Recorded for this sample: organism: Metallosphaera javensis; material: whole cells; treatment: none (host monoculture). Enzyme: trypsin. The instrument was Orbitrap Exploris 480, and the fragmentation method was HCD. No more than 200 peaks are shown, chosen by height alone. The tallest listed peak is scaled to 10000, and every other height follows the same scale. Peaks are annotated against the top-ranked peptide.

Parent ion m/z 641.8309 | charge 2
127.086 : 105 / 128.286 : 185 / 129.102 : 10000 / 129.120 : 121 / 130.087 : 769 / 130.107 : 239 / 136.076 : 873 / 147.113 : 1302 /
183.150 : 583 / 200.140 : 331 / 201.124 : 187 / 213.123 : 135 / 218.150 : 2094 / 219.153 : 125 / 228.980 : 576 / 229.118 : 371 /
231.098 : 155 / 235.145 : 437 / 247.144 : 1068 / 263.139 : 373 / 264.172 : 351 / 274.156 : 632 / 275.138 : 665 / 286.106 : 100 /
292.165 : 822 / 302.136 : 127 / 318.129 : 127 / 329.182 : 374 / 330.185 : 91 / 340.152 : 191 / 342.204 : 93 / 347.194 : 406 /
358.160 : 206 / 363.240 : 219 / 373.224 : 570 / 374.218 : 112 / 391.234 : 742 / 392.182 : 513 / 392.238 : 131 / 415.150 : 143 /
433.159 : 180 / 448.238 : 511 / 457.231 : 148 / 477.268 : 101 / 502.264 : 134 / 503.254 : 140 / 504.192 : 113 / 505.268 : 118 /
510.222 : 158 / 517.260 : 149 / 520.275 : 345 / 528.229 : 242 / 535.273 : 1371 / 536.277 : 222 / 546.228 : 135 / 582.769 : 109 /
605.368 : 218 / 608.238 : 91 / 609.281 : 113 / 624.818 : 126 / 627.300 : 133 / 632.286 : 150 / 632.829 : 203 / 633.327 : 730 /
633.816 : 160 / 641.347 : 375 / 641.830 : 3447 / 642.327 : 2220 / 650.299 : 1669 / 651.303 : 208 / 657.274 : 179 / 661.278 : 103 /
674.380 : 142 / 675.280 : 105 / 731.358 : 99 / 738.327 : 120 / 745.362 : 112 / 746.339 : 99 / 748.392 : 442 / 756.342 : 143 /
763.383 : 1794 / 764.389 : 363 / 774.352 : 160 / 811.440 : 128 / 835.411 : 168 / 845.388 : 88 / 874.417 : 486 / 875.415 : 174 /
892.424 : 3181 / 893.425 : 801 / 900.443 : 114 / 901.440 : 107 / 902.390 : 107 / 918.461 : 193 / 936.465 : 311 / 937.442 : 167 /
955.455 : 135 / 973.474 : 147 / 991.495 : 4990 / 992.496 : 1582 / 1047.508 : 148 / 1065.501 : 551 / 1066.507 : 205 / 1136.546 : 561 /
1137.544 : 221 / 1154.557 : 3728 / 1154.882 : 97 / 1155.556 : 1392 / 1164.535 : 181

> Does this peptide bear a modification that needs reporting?
Modifications to report: none.

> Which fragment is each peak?
y1 147.113; y2 218.150; y3 347.194; y4 448.238; y5 535.273; y6 650.299; y7 763.383; y8 892.424; y9 991.495; y10 1154.557; b2 292.165; b3 391.234; b4 520.275; b6 748.392; b7 835.411; b8 936.465; b9 1065.501; b10 1136.546; y1-H2O 129.102; y1-NH3 130.087; y2-H2O 200.140; y2-NH3 201.124; y3-H2O 329.182; y5-H2O 517.260; y6-H2O 632.286; y8-H2O 874.417; y9-H2O 973.474; b2-H2O 274.156; b2-NH3 275.138; b3-H2O 373.224; b4-H2O 502.264; b4-NH3 503.254; b6-NH3 731.358; b8-H2O 918.461; b9-H2O 1047.508; a2 264.172; a3 363.240; precursor-H2O(2+) 632.829; precursor(2+) 641.830; internal VE 229.118; internal TE 231.098; internal YV-CO 235.145; internal YV 263.139; internal TEA 302.136; internal STE 318.129; internal EID-H2O 340.152; internal VEI 342.204; internal EID 358.160; internal YVE 392.182; internal DSTE 433.159; internal VEID 457.231; internal YVEI 505.268; immonium Y 136.076; y1-H2O 13C 130.107; y2 13C 219.153; y3-H2O 13C 330.185; b3 13C 392.238; y5 13C 536.277; precursor(2+) 13C 642.327; y6 13C 651.303; y7 13C 764.389; y8-H2O 13C 875.415; y8 13C 893.425; y9 13C 992.496; b9 13C 1066.507; b10 13C 1137.544; y10 13C 1155.556

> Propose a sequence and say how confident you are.
KYVEIDSTEAK
Estimated probability: 99%

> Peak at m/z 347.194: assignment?
The identity of the m/z 347.194 peak is y3: the last 3 residues (EAK), charge 1+.

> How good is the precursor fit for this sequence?
Calc. m/z 641.8299, error +1.6 ppm.

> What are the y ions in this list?
y1, y2, y3, y4, y5, y6, y7, y8, y9 and y10.